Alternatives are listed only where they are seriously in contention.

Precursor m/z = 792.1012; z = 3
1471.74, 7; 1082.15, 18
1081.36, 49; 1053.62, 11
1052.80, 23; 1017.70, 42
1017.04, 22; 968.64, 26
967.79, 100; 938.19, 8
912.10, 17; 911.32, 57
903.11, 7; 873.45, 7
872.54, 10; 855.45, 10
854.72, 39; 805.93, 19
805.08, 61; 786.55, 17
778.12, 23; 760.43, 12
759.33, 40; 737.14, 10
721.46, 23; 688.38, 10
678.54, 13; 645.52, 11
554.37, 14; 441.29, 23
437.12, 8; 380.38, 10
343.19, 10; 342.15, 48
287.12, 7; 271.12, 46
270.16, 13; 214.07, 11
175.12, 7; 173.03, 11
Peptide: [+43.0058]-GLGAVILVHAENGDLIAQEQKR
Chance of being right: 0.80
Peak labels: y1 = 175.12; y5 = 688.38; y6 = 759.33; y6++ = 380.38; y7 = 872.54; y13 = 1471.74; y14++ = 805.08; y15++ = 854.72; y16++ = 911.32; y17++ = 967.79; y17+++ = 645.52; y18++ = 1017.04; y18+++ = 678.54; y19++ = 1052.80; y20++ = 1081.36; y20+++ = 721.46; b2 = 214.07; b3 = 271.12; b4 = 342.15; b5 = 441.29; b6 = 554.37; y7-NH3 = 855.45; y6 isotope = 760.43; y7 isotope = 873.45

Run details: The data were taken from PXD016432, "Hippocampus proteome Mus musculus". Source organism: Mus musculus. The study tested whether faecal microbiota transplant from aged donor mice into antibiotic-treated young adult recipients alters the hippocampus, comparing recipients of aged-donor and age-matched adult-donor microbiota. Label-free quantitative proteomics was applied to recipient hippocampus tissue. Digestion protease: trypsin. MS/MS on Orbitrap Fusion ETD, fragmentation by HCD. Fragment masses are of low resolution, good to about 0.5 m/z.